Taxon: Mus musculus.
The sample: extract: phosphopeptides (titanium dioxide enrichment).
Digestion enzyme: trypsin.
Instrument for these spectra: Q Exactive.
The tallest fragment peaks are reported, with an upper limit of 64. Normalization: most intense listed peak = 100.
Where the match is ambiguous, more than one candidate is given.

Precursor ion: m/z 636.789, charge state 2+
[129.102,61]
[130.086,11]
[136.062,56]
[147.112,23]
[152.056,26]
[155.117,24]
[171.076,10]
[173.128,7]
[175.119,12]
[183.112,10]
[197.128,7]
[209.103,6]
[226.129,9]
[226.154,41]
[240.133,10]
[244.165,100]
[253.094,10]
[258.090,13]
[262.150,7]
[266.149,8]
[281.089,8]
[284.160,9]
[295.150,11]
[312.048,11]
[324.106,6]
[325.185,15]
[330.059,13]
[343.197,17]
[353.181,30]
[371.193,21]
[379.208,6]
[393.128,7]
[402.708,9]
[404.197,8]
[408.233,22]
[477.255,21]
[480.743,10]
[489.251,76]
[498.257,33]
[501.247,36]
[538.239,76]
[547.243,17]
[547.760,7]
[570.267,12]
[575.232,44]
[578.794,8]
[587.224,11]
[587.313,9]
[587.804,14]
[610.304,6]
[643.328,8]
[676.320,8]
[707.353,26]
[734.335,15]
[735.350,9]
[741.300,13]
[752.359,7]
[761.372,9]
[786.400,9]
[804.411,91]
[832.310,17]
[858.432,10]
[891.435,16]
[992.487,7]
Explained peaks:
* 147.112 = y(1)
* 610.304 = y(6)
* 707.353 = y(7)
* 804.411 = y(8)
* 402.708 = y(8) 2+
* 891.435 = y(9)
* 992.487 = y(10)
* 281.089 = b(2)
* 129.102 = y(1)-H2O
* 130.086 = y(1)-NH3
* 786.400 = y(8)-H2O
* 183.112 = b(2)-H3PO4
* 284.160 = b(3)-H3PO4
* 371.193 = b(4)-H3PO4
* 253.094 = a(2)
* 587.804 = prec-H3PO4 2+
Best candidate: S[Phospho]ITSPPSTSSTK (firm, 99%)
Calculated mass: 1271.5646 Da
Matched intensity: 26%
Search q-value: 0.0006
Protein: Nuclear factor 1 X-type (Nfix, P70257)
Position in protein: 265-276
Species: Mus musculus
Residues whose order the peaks leave open: S1-I2, S7-T11